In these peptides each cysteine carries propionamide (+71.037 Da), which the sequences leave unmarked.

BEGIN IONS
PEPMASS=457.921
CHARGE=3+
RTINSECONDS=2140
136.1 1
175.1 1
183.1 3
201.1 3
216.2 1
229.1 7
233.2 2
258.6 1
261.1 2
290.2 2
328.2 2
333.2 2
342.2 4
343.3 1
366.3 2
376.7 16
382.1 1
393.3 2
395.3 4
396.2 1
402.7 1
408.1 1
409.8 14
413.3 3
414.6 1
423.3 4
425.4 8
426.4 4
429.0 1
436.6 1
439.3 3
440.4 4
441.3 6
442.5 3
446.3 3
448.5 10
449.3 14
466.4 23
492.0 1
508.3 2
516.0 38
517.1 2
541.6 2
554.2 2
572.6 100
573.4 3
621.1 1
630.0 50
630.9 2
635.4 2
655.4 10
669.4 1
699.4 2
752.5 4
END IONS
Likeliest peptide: IDLVISSKPEDR [0.99]
Elemental formula: C59H102N16O21; Theoretical neutral mass: 1370.7405 Da; Intensity explained: 66%; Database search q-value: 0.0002; Residues whose order the peaks leave open: S7-R12
Peak identities: 201.1 [a2], 229.1 [b2], 342.2 [b3], 366.3 [y6^2+], 409.8 [y7^2+], 413.3 [a4], 423.3 [b4-H2O], 441.3 [b4], 466.4 [y8^2+], 516.0 [y9^2+ or y4], 554.2 [b5], 572.6 [y10^2+], 630.0 [y11^2+]

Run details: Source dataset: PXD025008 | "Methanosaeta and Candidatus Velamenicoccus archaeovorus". Recorded for this sample: run type: fraction series; organism: Methanosaeta and Candidatus Velamenicoccus archaeovorus (enrichment culture); material: cells; medium: methanogenic medium with limonene as carbon source; extract: 10 000 S pellet (10kS cells); fraction: gel slice 02. The sample was digested using trypsin. Instrument: LTQ Orbitrap Velos; fragmentation: CID. Fragment masses are of low resolution, good to about 0.5 m/z.